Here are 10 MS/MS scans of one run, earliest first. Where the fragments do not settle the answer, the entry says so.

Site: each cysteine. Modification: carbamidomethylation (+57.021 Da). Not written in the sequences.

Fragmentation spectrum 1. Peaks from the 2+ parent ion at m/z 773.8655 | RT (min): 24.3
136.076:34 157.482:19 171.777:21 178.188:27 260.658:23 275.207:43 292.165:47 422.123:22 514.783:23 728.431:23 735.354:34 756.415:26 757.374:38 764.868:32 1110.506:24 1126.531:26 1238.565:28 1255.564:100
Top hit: YKEDYIETDDKK [highly likely, 90%]
Protein match: Serine/threonine-protein kinase LMTK2 (LMTK2, Q8IWU2)
Residues the ladder does not order: Y1-K2, D4-I6, E7-D10
Identified fragments: y10 1255.564, b2 292.165, y2 275.207, y6 735.354, immonium Y 136.076, parent-H2O 2+ 764.868, y10-NH3 1238.565, y9 1126.531

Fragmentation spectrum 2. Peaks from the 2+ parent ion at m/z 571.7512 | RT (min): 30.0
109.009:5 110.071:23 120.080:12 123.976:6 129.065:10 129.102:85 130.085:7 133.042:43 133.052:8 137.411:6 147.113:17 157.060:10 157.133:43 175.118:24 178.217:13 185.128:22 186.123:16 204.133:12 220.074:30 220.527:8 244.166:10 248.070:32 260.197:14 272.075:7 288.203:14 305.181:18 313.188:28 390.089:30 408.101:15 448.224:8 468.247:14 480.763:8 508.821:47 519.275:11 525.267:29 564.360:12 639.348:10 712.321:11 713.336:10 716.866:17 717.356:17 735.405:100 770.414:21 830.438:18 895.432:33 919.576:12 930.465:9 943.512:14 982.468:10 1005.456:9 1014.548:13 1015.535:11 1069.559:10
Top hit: CSCPLGYTGK [almost certain, 99%]
Protein match: Neurogenic locus notch homolog protein 2 (NOTCH2, Q04721)
Residues the ladder does not order: P4-L5
Identified fragments: y7 735.405, y1-H2O 129.102, a1 133.042, y8 895.432, b2 248.070, b3-H2O 390.089, a2 220.074, y5 525.267, y3 305.181, y1 147.113, y2-H2O 186.123, b3 408.101, y4 468.247, y2 204.133, y9 982.468, y8 2+ 448.224, y1-NH3 130.085

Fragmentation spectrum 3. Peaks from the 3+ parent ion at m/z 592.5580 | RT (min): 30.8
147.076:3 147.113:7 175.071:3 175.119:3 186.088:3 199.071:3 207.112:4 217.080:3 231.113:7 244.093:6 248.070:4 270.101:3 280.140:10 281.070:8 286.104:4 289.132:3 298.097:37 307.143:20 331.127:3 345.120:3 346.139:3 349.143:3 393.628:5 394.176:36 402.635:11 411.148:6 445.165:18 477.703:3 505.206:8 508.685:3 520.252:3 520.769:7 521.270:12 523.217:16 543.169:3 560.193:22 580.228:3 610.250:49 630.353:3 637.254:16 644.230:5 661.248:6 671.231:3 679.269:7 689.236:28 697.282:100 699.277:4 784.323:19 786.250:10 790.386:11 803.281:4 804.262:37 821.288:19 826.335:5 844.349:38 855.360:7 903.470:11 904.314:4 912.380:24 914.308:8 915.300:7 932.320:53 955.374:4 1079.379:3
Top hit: CHFDEDQFSSESCK [almost certain, 99%]
Protein match: Integrin beta-8 (ITGB8, P26012)
Residues the ladder does not order: C1-H2
Identified fragments: y6 697.282, b7 932.320, y5 610.250, y7 844.349, b6 804.262, b2 298.097, y3 394.176, b5 689.236, b4 560.193, y2 307.143, b3 445.165, y4 523.217, b6 2+ 402.635, b6-H2O 786.250, b7-H2O 914.308, y4-H2O 505.206, y6-H2O 679.269, b7-NH3 915.300, y1 147.113, int. DQ 244.093, b6-H2O 2+ 393.628, y7-H2O 826.335, int. SC 248.070, y8-NH3 955.374, y8-H2O 2+ 477.703, int. SE-H2O 199.071, y6 2+ 349.143, b5 2+ 345.120, a2 270.101, int. SS 175.071, y2-H2O 289.132, int. SS-CO 147.076, int. SE 217.080, b8 1079.379

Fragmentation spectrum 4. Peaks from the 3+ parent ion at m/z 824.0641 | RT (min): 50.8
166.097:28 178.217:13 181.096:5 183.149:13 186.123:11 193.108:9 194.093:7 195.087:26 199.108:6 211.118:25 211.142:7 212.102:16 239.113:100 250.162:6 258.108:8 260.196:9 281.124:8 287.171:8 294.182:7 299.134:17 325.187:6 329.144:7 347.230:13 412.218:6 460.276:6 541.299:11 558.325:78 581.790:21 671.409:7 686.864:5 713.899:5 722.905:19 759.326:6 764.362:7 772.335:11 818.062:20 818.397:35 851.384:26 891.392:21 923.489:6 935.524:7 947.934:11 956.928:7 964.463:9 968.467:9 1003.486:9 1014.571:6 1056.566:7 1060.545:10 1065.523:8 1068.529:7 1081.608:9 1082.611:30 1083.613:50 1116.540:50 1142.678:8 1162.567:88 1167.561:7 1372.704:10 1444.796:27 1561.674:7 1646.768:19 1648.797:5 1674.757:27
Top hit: HTPEGQEAADRDEVYTIPNSLK [highly likely, 90%]
Protein match: Microfibrillar-associated protein 3-like (MFAP3L, O75121)
Residues the ladder does not order: H1-T2, P3-E4, G5-V14, Y15-T16, P18-N19, L21-K22
Identified fragments: b2 239.113, y5 558.325, y20 2+ 1116.540, parent-NH3 3+ 818.397, a2 211.118, b16-H2O 2+ 891.392, parent-H2O 3+ 818.062, int. PNS 299.134, y3 347.230, b17-H2O 2+ 947.934, y5-NH3 541.299, y18 2+ 1003.486, y2 260.196, int. AAD 258.108, int. PNS-H2O 281.124, b17 2+ 956.928, int. QEA 329.144, y8 935.524, y6 671.409, b14-H2O 2+ 759.326, int. IPNS 412.218, int. IPN 325.187
Further peaks fit a co-eluting peptide: SSTPLPTISSSAENTR (2+, m/z 824.41): y8 851.384, y9 964.463, y11 1162.567, y13 1372.704

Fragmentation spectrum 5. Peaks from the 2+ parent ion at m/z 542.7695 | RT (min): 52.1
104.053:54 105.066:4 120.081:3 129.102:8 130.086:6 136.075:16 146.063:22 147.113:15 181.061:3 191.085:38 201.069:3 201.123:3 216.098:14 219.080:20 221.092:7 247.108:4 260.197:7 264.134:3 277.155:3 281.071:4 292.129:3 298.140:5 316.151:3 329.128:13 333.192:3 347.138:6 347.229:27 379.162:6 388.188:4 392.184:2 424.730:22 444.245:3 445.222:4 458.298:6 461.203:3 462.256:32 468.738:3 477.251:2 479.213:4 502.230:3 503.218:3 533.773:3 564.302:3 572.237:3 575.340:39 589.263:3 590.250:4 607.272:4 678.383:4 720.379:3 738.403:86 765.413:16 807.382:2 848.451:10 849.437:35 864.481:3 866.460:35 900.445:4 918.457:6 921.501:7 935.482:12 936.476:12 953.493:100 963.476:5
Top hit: MSQYLDSLK [almost certain, 99%]
Protein match: NADH-cytochrome b5 reductase 1 (CYB5R1, Q9UHQ9)
Residues the ladder does not order: none
Identified fragments: y8 953.493, y6 738.403, immonium M 104.053, y5 575.340, a2 191.085, y7 866.460, y7-NH3 849.437, y4 462.256, y3 347.229, y7-H2O 2+ 424.730, b2 219.080, immonium Y 136.075, y1 147.113, int. SQ 216.098, b3-H2O 329.128, y8-NH3 936.476, y8-H2O 935.482, y7-H2O 848.451, y1-H2O 129.102, y2 260.197, b3 347.138, y1-NH3 130.086, int. SQY 379.162, int. LDS-H2O 298.140, int. YLDS 479.213, int. QY-CO 264.134, b2-H2O 201.069, y8-NH3 2+ 468.738, int. LDS 316.151, int. SL 201.123, y4-H2O 444.245, int. YL 277.155, int. QY 292.129, int. YLD 392.184, y8 2+ 477.251
Further peaks fit a co-eluting peptide: YGVSGYPTLK (2+, m/z 542.79): b2 221.092, y4 458.298, y6 678.383, y7 765.413, y8 864.481, y9 921.501

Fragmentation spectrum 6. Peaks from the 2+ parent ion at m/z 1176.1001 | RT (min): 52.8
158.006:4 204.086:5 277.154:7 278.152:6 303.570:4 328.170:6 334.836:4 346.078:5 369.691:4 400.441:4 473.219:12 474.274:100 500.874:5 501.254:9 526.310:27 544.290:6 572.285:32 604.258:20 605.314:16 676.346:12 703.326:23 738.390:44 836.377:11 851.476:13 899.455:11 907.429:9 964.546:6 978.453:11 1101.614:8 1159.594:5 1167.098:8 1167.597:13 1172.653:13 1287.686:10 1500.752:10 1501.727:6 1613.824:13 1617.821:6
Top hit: LYISQESDKDAHLIPDHTIR [highly likely, 90%]
Protein match: Phosphatidylinositol 4-kinase alpha (PI4KA, P42356)
Residues the ladder does not order: L1-Y2, I3-E6, S7-K9, P15-D16, H17-R20
Identified fragments: y6 738.390, y4 526.310, y10 1172.653, y7 851.476, b14 1613.824, parent-NH3 2+ 1167.597, y11 1287.686, b13 1500.752, y9 1101.614, parent-H2O 2+ 1167.098, b2 277.154, y8 964.546, y14 1617.821

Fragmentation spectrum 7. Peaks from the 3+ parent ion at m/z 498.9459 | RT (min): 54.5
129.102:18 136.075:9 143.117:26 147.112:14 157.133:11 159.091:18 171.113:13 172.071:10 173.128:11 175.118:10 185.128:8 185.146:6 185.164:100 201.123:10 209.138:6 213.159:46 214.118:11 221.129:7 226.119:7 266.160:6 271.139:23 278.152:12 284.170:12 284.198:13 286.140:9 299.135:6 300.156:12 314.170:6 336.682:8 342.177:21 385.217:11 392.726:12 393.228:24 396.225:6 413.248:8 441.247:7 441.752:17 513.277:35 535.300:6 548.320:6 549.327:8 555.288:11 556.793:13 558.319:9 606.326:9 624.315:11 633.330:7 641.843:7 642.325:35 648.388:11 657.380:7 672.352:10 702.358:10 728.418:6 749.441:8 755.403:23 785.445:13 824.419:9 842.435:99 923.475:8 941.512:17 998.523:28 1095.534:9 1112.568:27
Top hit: VLAVNGVSLEGATHK [almost certain, 99%]
Protein match: Tyrosine-protein phosphatase non-receptor type 13 (PTPN13, Q12923)
Residues the ladder does not order: V1-L2, G11-A12
Identified fragments: a2 185.164, y8 842.435, b2 213.159, y6 642.325, y5 513.277, y10 998.523, y11 1112.568, int. AV-CO 143.117, y7 755.403, int. VNG 271.139, int. AVNG 342.177, y1-H2O 129.102, y9 941.512, y1 147.112, b3 284.198, y11 2+ 556.793, int. AV 171.113, int. LEG 300.156, y2 284.170, int. LA-CO 157.133, y3 385.217, y6-H2O 624.315, int. VN 214.118, int. SL-CO 173.128, int. NG 172.071, int. SL 201.123, y11-NH3 1095.534, y8-H2O 824.419, y12 2+ 606.326, int. LA 185.128, y13 2+ 641.843, y13-NH3 2+ 633.330, y2-H2O 266.160

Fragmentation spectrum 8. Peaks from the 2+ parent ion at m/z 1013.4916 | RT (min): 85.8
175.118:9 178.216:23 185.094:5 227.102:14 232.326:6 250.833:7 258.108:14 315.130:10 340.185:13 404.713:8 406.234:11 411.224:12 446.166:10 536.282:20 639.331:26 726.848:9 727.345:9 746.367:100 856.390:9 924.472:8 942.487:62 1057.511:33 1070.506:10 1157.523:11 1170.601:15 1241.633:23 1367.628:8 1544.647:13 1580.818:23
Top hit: MGGEAPELALDPVPQDASTK [highly likely, 90%]
Protein match: Apoptosis regulator BAX (BAX, Q07812)
Residues the ladder does not order: M1-A5, P6-L8, P12-V13, P14-D16, A17-K20
Identified fragments: y7 746.367, y9 942.487, y10 1057.511, int. PELALD 639.331, y15 1580.818, y12 1241.633, y11 1170.601, int. GEA 258.108, int. PE 227.102, int. PEL 340.185, int. APEL 411.224, y4 406.234, int. QDA 315.130, b5 446.166, b9 856.390, y9-H2O 924.472

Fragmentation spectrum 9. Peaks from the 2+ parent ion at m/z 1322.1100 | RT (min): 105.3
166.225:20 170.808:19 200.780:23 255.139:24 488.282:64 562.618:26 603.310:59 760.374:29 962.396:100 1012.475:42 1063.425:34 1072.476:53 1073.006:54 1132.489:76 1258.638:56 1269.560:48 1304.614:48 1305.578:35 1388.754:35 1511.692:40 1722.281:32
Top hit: GDVIDPYVCIEIHGIPADCSEQR [about even, 60%]
Identified fragments: y8 962.396, y10 1132.489, y11 1269.560, b13 1511.692

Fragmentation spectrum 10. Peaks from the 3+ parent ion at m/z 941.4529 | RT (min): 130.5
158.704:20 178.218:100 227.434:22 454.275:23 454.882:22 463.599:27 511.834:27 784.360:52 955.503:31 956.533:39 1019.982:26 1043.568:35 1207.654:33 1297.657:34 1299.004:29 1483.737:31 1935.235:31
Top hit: CPLGENIPTLEDGEEGGVCLWHLVK [about even, 60%]
Identified fragments: b7 784.360, y11 1297.657, y7 955.503, y13 1483.737, y18 2+ 1019.982

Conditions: Source organism: Homo sapiens. Label-free quantitative proteomics of organelle (mitochondria)-enriched fractions of retinal pigment epithelium from human donor eyes, comparing donors without AMD (Minnesota Grading System stage 1) with donors with early AMD (stage 2). The aim is to find dysregulation of the RPE mitochondrial proteome during the transition from healthy aging to early AMD. Recorded for this sample: material: retinal pigment epithelium, organelle-enriched fraction; clinical group: early AMD (Minnesota Grading System stage 2). Enzyme used for proteolysis: trypsin. Data were collected on Orbitrap Fusion Lumos.